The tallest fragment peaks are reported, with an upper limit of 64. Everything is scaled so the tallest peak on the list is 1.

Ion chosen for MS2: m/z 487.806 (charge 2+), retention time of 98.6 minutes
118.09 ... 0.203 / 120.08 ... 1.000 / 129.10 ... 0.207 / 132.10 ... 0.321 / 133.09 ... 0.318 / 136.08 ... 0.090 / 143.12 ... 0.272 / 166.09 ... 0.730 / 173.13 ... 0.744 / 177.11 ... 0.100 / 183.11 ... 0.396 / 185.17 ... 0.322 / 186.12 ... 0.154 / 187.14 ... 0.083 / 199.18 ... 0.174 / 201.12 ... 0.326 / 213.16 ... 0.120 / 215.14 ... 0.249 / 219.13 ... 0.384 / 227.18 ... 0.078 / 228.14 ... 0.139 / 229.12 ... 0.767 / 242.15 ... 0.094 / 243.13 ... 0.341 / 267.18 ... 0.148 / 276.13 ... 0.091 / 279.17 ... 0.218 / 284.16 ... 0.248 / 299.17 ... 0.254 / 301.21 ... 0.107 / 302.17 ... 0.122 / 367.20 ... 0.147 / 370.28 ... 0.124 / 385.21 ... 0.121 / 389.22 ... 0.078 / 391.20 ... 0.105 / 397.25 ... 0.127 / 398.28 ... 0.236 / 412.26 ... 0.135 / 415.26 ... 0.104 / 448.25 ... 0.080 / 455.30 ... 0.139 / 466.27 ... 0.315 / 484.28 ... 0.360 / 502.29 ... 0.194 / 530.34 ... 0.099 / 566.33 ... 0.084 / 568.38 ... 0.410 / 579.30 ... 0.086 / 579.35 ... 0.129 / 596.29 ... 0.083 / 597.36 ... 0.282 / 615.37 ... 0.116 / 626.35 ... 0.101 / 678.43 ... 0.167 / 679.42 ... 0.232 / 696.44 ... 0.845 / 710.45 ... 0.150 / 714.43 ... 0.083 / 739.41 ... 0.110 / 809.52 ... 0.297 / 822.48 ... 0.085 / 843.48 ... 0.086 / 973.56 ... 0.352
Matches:
- GKVIGLQIF	high, 99%
Modified residues: none
Molecular formula: C47H79N11O11
Explained intensity: 35%
Backbone bonds with an ion: 6 of 8
Protein: Cell division cycle-associated protein 2 (CDCA2, Q69YH5)
Residues: 219-227
Neutral mass: 973.597 Da
Order not fixed by the main ion series: G1-K2, V3-I4
What each peak is:
- 120.08: F immonium
- 696.44: b7
- 166.09: y1
- 568.38: b6
- 809.52: b8
- 299.17: int. GLQ
- 398.28: b4
- 679.42: b7-NH3
- 279.17: y2
- 678.43: b7-H2O
- 186.12: b2
- 267.18: b3-H2O
- 455.30: b5
- 412.26: int. IGLQ
- 370.28: a4
- 389.22: y3-H2O

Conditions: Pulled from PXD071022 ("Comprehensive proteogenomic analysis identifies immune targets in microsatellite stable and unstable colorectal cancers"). The sample originates from Homo sapiens. Sample conditions: material: primary tumor tissue (colon); clinical group: colorectal adenocarcinoma; extract: HLA class I peptides (W6/32 immunoprecipitation). Which protease was used? None; the peptides were measured undigested. For these measurements the instrument was Orbitrap Ascend.